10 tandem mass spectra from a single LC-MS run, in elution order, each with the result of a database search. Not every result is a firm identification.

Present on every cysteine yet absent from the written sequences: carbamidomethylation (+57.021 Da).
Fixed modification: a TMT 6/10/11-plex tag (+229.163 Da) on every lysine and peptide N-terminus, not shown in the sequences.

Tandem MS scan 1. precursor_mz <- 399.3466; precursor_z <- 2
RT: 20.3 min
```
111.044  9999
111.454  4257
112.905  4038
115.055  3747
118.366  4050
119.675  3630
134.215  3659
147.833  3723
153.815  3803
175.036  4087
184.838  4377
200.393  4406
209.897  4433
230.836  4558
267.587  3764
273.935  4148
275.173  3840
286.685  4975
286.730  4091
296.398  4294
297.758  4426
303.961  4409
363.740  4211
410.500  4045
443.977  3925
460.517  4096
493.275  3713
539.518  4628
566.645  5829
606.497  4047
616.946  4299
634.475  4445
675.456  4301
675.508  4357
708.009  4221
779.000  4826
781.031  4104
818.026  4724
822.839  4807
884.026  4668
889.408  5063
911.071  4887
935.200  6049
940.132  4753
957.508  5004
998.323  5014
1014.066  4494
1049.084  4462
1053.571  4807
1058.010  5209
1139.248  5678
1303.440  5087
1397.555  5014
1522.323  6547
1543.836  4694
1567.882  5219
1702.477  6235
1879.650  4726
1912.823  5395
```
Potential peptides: no peptide assigned

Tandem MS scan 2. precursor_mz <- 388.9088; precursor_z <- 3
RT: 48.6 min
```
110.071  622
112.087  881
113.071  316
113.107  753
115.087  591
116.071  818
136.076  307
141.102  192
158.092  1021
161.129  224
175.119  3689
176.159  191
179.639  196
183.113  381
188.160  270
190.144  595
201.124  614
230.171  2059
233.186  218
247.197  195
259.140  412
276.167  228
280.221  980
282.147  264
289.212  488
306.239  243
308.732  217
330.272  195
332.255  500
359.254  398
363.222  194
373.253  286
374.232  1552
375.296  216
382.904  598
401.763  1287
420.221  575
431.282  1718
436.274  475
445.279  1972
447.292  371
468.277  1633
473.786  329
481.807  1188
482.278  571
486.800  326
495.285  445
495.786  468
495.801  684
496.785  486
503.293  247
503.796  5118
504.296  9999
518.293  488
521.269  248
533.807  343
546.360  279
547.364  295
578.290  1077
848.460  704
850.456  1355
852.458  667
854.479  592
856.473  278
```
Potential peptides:
  KGTGSTR (95%)
Chemical formula: C43[13C]8H91N13[15N]2O15
Calculated mass: 1163.7028 Da
From protein: Large ribosomal subunit protein bL27 (rpmA, Q9Z3H6)
Residues whose order the peaks leave open: none
Peak identities:
```
110.071  622 [none]
112.087  881 [immonium R-NH3]
113.071  316 [none]
113.107  753 [none]
115.087  591 [none]
116.071  818 [none]
136.076  307 [none]
141.102  192 [none]
158.092  1021 [y1-NH3]
161.129  224 [none]
175.119  3689 [y1]
176.159  191 [none]
179.639  196 [none]
183.113  381 [none]
188.160  270 [none]
190.144  595 [none]
201.124  614 [none]
230.171  2059 [whole tag]
233.186  218 [none]
247.197  195 [none]
259.140  412 [y2-NH3]
276.167  228 [y2]
280.221  980 [none]
282.147  264 [none]
289.212  488 [none]
306.239  243 [none]
308.732  217 [none]
330.272  195 [none]
332.255  500 [none]
359.254  398 [none]
363.222  194 [none]
373.253  286 [b3²⁺]
374.232  1552 [none]
375.296  216 [none]
382.904  598 [parent-H2O³⁺]
401.763  1287 [b4²⁺]
420.221  575 [y4]
431.282  1718 [none]
436.274  475 [b5-H2O²⁺]
445.279  1972 [b5²⁺]
447.292  371 [none]
468.277  1633 [none]
473.786  329 [none]
481.807  1188 [none]
482.278  571 [none]
486.800  326 [b6-H2O²⁺]
495.285  445 [none]
495.786  468 [none]
495.801  684 [b6²⁺]
496.785  486 [none]
503.293  247 [none]
503.796  5118 [none]
504.296  9999 [none]
518.293  488 [none]
521.269  248 [y5]
533.807  343 [none]
546.360  279 [none]
547.364  295 [none]
578.290  1077 [y6]
848.460  704 [none]
850.456  1355 [none]
852.458  667 [none]
854.479  592 [none]
856.473  278 [none]
```

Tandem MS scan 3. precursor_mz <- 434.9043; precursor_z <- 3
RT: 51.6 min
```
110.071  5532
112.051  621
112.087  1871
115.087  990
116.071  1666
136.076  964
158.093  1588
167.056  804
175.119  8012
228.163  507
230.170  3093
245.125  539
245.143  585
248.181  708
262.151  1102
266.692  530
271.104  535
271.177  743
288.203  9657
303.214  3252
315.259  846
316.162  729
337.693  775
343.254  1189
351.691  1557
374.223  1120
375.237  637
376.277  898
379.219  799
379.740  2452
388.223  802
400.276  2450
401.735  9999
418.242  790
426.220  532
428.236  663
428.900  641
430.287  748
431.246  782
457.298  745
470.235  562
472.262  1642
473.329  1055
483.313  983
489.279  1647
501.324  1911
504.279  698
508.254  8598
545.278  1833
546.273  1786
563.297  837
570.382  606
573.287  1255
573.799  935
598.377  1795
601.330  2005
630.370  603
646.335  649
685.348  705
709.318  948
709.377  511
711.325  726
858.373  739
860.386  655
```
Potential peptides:
  GSGDRPTDIR (90%)
Chemical formula: C50[13C]4H92N17[15N]O19
Calculated mass: 1301.6891 Da
From protein: Exonuclease RecJ (Synpcc7942_0517, Q31QX0)
Residues whose order the peaks leave open: G1-S2, T7-D8
Peak identities:
```
110.071  5532 [none]
112.051  621 [none]
112.087  1871 [immonium R-NH3]
115.087  990 [none]
116.071  1666 [none]
136.076  964 [none]
158.093  1588 [y1-NH3]
167.056  804 [none]
175.119  8012 [y1]
228.163  507 [none]
230.170  3093 [whole tag]
245.125  539 [none]
245.143  585 [none]
248.181  708 [none]
262.151  1102 [none]
266.692  530 [none]
271.104  535 [none]
271.177  743 [y2-NH3]
288.203  9657 [y2]
303.214  3252 [none]
315.259  846 [none]
316.162  729 [none]
337.693  775 [none]
343.254  1189 [none]
351.691  1557 [b5²⁺]
374.223  1120 [b2]
375.237  637 [none]
376.277  898 [none]
379.219  799 [y6²⁺]
379.740  2452 [none]
388.223  802 [none]
400.276  2450 [none]
401.735  9999 [none]
418.242  790 [none]
426.220  532 [none]
428.236  663 [none]
428.900  641 [parent-H2O³⁺]
430.287  748 [none]
431.246  782 [b3]
457.298  745 [none]
470.235  562 [DRPT internal]
472.262  1642 [none]
473.329  1055 [none]
483.313  983 [none]
489.279  1647 [none]
501.324  1911 [none]
504.279  698 [y4]
508.254  8598 [b8²⁺]
545.278  1833 [none]
546.273  1786 [b4]
563.297  837 [none]
570.382  606 [none]
573.287  1255 [none]
573.799  935 [none]
598.377  1795 [none]
601.330  2005 [y5]
630.370  603 [none]
646.335  649 [none]
685.348  705 [b5-NH3]
709.318  948 [none]
709.377  511 [none]
711.325  726 [none]
858.373  739 [none]
860.386  655 [none]
```

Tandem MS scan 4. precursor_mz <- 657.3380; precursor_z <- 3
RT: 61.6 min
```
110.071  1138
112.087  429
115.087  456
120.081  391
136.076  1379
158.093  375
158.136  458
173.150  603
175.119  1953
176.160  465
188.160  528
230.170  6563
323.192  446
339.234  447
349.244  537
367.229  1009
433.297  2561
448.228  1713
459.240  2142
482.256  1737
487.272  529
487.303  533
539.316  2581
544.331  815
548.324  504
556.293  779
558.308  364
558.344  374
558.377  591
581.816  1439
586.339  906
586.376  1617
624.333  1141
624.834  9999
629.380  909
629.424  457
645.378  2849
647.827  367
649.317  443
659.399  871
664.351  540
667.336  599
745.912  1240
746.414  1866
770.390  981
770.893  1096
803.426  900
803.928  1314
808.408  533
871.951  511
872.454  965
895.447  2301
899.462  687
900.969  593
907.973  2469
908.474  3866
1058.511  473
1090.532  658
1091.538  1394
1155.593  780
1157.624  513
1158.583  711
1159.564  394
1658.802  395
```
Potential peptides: no peptide assigned

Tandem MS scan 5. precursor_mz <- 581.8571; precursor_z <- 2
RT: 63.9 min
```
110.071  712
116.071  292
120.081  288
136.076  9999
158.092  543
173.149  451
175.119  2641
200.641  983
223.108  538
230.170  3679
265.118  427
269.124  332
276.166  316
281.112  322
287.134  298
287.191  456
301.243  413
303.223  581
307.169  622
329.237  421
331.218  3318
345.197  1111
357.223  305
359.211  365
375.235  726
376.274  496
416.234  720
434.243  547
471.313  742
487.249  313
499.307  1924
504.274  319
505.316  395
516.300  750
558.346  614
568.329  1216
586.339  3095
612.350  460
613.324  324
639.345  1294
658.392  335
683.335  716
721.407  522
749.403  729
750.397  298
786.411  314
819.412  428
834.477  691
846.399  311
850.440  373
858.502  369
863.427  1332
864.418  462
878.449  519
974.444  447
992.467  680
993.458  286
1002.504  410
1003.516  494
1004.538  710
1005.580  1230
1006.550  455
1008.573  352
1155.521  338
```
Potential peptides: not identified

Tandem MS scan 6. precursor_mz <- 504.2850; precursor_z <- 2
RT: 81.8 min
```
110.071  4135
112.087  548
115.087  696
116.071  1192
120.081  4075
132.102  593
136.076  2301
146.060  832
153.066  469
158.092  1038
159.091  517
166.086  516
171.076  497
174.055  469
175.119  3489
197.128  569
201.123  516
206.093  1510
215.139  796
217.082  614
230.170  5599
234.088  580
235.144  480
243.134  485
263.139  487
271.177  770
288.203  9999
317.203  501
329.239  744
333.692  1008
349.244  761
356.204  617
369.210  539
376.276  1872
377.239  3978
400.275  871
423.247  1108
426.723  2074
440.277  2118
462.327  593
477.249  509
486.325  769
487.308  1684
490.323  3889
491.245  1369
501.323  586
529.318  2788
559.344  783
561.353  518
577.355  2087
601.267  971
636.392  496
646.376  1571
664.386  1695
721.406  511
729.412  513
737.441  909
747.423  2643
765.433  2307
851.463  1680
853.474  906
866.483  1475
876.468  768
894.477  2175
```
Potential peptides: unassigned

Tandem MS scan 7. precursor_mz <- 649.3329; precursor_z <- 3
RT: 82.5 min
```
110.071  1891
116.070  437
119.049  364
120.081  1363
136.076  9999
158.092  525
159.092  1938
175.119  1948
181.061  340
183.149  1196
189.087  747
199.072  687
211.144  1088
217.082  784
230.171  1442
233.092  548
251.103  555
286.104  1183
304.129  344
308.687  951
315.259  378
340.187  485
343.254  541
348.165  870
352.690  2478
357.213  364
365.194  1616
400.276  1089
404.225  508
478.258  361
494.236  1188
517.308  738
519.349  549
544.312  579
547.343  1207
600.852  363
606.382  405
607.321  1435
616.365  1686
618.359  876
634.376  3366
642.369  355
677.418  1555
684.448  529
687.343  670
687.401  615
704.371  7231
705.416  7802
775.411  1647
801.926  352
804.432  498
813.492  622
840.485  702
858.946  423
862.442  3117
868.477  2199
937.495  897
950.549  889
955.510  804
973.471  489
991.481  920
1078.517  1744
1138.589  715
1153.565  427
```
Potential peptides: unknown

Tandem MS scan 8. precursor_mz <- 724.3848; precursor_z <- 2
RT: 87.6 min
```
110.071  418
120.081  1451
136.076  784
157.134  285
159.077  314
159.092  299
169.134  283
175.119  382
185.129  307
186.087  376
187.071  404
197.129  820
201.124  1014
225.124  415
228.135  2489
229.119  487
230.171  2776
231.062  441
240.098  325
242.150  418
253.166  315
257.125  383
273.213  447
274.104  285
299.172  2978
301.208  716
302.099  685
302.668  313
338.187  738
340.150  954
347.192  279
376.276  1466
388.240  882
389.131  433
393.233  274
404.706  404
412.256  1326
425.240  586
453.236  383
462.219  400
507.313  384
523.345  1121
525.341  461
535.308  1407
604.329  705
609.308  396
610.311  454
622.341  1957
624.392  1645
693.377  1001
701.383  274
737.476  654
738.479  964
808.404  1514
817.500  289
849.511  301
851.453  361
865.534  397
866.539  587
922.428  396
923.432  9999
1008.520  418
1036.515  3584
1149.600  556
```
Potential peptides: no confident match

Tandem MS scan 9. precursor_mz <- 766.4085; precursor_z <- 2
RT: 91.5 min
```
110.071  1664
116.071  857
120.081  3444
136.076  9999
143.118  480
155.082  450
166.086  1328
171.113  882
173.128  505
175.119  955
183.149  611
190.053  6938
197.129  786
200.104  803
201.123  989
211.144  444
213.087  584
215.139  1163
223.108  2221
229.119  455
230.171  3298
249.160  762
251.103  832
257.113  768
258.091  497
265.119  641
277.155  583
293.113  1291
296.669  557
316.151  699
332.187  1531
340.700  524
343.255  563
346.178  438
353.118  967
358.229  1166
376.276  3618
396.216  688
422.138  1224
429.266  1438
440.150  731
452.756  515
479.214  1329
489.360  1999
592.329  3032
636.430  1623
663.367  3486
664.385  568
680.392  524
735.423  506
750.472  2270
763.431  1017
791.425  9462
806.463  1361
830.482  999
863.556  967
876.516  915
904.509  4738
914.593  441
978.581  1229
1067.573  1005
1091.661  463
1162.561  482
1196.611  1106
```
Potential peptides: no peptide assigned

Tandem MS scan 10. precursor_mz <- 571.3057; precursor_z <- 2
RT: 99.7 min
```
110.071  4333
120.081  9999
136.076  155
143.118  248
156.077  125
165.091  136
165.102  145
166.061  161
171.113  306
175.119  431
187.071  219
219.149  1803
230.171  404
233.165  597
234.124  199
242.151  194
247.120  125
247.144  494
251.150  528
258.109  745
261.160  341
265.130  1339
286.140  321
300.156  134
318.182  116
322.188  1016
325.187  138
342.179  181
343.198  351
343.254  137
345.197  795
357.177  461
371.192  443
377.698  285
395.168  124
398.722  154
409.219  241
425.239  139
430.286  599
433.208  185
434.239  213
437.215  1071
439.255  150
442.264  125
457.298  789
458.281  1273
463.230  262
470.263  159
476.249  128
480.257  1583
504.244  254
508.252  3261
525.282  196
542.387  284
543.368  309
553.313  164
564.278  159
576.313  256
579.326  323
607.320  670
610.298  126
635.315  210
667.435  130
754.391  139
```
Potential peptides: unassigned

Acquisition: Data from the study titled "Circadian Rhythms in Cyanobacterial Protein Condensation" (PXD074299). Organism(s): Synechococcus elongatus PCC 7942 = FACHB-805. The study asks how the circadian clock controls glycogen metabolism in the cyanobacterium Synechococcus elongatus PCC 7942, focusing on rhythmic condensation of glycogen synthase GlgA. Cells collected at dawn and dusk were separated into insoluble pellet and soluble supernatant fractions, and their proteomes were compared by TMT-labelled quantitative proteomics. The sample: strain: PCC 7942; time: dawn; extract: soluble supernatant fraction. Digest: trypsin. Run on Orbitrap Fusion Lumos, fragmented with HCD.